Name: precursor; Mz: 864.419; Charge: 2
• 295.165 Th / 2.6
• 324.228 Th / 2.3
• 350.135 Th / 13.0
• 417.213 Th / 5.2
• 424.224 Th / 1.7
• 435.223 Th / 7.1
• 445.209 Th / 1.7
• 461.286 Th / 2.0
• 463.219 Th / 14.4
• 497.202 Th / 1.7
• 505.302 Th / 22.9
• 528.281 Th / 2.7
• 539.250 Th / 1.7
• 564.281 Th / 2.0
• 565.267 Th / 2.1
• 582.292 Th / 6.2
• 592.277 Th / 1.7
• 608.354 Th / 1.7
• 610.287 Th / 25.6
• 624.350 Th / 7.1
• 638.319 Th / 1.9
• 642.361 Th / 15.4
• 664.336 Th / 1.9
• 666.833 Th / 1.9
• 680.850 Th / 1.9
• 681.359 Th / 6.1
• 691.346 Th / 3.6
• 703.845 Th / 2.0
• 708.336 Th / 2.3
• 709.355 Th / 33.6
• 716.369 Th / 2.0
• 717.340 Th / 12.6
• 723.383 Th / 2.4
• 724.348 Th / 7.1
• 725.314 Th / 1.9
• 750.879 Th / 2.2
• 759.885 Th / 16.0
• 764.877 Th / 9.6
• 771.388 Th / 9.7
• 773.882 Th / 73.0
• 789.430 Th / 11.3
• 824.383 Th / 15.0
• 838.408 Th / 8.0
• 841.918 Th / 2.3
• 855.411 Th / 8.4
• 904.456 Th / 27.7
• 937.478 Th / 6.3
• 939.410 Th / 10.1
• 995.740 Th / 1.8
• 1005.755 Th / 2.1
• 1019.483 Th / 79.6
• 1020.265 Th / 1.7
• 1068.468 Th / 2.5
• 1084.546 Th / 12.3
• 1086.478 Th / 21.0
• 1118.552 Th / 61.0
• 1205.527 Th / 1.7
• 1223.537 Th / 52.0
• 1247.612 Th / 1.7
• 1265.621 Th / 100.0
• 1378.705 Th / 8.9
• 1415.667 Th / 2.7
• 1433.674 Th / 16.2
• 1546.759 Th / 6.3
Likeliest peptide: ADYIFVDDFHPLIY
Est. probability: 0.99
Alternative assignments: none
PTMs: none
Calculated monoisotopic mass: 1726.8243 Da
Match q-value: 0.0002
Precursor neutral mass: 1726.823 Da
Matched peaks: y2 (295.165), y4 (505.302), y5 (642.361), y6 (789.430), y7 (904.456), y8 (1019.483), y9 (1118.552), y10 (1265.621), y11 (1378.705), y12^2 (771.388), b3 (350.135), b4 (463.219), b5 (610.287), b6 (709.355), b7 (824.383), b8 (939.410), b9 (1086.478), b10 (1223.537), b12 (1433.674), b12^2 (717.340), b13 (1546.759), b13^2 (773.882), y10-18 (1247.612), y11-18^2 (680.850), b4-18 (445.209), b5-18 (592.277), b6-18 (691.346), b9-18 (1068.468), b10-18 (1205.527), b12-18 (1415.667), b12-18^2 (708.336), b13-18^2 (764.877), a4 (435.223), a5 (582.292), a6 (681.359), precursor-18^2 (855.411), internal-PLI (324.228), internal-YIF (424.224), internal-HPLI (461.286), internal-DYIF (539.250)

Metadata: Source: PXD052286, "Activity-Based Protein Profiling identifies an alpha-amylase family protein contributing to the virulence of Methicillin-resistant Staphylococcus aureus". Sample species: Staphylococcus aureus. Conditions of this sample: strain: USA300 JE2; material: cells; medium: tryptic soy agar with 100 mM MgCl2; time: 24 h growth; extract: streptavidin enrichment of probe-labelled proteins. The digestion used trypsin. MS2 spectra: CID, acquired on LTQ Orbitrap.